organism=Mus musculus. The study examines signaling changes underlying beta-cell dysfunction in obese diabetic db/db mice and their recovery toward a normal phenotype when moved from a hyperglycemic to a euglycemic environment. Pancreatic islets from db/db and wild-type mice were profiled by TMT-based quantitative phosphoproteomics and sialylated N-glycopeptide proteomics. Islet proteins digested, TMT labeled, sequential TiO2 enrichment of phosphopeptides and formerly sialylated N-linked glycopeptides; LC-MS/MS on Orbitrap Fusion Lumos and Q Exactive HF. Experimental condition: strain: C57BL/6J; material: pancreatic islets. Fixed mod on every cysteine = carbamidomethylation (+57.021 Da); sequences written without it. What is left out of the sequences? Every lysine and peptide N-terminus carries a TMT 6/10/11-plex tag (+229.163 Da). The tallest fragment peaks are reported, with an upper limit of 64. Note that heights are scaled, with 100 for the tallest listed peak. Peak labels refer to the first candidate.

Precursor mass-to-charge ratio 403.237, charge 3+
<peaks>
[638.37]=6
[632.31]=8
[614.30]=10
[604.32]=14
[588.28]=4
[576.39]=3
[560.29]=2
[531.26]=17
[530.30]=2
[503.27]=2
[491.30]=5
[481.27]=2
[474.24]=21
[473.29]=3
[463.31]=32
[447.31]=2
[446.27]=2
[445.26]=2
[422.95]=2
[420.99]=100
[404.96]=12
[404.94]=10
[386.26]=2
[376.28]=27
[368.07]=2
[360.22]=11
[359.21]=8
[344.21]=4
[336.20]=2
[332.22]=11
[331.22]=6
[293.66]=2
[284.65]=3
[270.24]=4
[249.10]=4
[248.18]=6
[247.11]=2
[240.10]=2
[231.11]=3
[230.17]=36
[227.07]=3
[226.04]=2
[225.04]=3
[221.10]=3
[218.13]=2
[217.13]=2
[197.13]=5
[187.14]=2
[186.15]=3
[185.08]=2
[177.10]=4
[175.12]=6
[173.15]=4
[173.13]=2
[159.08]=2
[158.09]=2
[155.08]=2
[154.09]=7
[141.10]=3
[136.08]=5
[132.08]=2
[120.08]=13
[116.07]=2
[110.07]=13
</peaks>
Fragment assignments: 230.17 = intact tag | 331.22 = a1 | 359.21 = b1 | 376.28 = y1 | 463.31 = y2 | 474.24 = b2 | 503.27 = a3 | 531.26 = b3 | 576.39 = y3 | 604.32 = a4 | 614.30 = b4-18 | 632.31 = b4
Peptide: EN[+0.9840]GTLSK
Confidence in the match: 0.99
PTMs: deamidation on N2
Theoretical neutral mass: 1206.6862 Da
Cleavages seen: 6 of 6
Source protein: Alpha-1-acid glycoprotein 2 (Orm2, P07361)
Species: Mus musculus
Precursor neutral mass: 1206.689 Da
Residues whose order the peaks leave open: none